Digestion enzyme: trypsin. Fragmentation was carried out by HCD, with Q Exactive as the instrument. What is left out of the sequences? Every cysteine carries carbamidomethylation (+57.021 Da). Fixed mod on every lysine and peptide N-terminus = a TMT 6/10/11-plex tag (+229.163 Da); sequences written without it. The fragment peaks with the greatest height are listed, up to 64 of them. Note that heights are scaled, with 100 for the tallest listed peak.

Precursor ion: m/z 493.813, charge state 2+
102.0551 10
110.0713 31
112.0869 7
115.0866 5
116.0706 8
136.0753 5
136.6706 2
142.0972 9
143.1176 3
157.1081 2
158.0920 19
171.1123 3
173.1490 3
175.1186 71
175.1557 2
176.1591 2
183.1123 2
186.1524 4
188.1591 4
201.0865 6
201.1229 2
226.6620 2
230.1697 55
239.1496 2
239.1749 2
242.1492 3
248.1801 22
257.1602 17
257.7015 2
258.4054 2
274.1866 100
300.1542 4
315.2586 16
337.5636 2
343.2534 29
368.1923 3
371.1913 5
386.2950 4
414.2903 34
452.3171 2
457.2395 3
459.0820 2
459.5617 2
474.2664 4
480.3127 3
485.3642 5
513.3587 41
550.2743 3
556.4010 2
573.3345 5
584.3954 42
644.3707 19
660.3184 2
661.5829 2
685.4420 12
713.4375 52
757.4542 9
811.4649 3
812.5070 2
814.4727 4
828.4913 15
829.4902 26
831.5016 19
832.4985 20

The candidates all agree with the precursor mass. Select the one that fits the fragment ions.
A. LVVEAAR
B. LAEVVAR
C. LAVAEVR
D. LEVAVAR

Choice C (LAVAEVR). Looking at matched b and y ions, we get 4 for A, 6 for B, 11 for C and 4 for D.

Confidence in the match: 0.99
Fragment ions: imm. E (102.0551); imm. R-NH3 (112.0869); int(AV-CO) (143.1176); y1-H2O (157.1081); y1-NH3 (158.0920); int(AV) (171.1123); y1 (175.1186); int(AE) (201.0865); tag ion (230.1697); int(AVA) (242.1492); y2-NH3 (257.1602); y2 (274.1866); int(VAE) (300.1542); a1 (315.2586); b1 (343.2534); int(AVAE) (371.1913); a2 (386.2950); b2 (414.2903); y4-NH3 (457.2395); y4 (474.2664); a3 (485.3642); b3 (513.3587); a4 (556.4010); y5 (573.3345); b4 (584.3954); y6 (644.3707); a5 (685.4420); b5 (713.4375); b6 (812.5070)